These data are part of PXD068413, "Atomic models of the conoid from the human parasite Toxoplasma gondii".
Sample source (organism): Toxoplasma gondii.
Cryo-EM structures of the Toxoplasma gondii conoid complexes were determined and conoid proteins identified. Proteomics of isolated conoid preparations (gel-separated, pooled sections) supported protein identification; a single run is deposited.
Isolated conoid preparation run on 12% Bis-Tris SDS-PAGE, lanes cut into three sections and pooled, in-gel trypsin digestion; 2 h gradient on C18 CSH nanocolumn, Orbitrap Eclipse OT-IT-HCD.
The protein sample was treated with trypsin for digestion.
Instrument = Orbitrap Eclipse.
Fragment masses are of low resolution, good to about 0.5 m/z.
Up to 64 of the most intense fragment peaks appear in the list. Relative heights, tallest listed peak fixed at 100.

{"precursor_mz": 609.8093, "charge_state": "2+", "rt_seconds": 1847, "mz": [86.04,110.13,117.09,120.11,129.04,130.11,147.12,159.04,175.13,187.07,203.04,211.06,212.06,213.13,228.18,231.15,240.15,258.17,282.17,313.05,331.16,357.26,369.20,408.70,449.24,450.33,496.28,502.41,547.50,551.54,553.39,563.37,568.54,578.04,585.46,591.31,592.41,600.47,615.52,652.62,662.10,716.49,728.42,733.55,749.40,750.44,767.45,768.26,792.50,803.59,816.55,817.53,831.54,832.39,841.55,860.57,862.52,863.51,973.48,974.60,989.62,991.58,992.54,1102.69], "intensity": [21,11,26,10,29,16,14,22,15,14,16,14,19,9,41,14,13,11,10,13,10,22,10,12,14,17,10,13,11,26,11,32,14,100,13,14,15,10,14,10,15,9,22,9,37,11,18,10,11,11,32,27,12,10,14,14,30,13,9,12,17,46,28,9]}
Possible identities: {"VQELWNNSTK": "99%"}
Error: -0.0 ppm | Share of listed intensity explained: 31% | Bond coverage: 6 of 9 | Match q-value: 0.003 | Order not fixed by the main ion series: V1-Q2, N7-T9
Ions assigned: y8 at 991.58, b2 at 228.18, y6 at 749.40, y5 at 563.37, y7 at 862.52, y8 iso1 at 992.54, Imm-W at 159.04, b3 at 357.26, Imm-L/I at 86.04, y4 at 449.24, y1 at 147.12, y7 iso1 at 863.51, y6 iso1 at 750.44, y8 2+ at 496.28, y5 2+ at 282.17